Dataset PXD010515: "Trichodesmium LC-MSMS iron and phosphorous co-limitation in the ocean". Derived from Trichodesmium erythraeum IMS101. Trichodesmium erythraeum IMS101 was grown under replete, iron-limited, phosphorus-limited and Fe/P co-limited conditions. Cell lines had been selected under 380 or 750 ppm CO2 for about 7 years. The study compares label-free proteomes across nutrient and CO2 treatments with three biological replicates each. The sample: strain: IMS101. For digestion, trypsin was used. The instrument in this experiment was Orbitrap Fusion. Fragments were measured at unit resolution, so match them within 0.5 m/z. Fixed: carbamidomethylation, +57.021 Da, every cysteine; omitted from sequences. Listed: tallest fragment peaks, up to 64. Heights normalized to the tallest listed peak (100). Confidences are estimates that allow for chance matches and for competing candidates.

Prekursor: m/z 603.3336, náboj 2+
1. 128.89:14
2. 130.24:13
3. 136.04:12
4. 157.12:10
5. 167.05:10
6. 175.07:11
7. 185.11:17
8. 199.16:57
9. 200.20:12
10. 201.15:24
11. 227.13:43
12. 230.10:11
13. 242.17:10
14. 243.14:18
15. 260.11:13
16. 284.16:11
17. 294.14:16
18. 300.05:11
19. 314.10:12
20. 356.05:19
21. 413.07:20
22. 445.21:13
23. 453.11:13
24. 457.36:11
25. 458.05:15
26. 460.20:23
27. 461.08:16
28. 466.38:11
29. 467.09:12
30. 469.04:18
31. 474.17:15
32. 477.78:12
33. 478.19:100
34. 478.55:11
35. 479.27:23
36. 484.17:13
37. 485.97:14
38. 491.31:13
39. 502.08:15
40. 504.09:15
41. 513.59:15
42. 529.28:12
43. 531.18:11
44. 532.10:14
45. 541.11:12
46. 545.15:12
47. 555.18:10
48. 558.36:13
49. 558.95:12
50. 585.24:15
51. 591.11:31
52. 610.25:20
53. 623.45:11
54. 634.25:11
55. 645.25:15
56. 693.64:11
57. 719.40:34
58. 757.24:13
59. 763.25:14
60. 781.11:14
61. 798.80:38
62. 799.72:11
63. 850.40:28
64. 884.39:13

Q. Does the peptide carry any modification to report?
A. No.

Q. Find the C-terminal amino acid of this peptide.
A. Lysine, written K.

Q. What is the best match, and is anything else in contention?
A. ILEMGAIPSFK - 0.99

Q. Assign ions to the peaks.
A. 294.14 is y2; 478.19 is y4; 591.11 is y5; 719.40 is y7; 850.40 is y8; 227.13 is b2; 356.05 is b3; 460.20 is y4-H2O; 199.16 is a2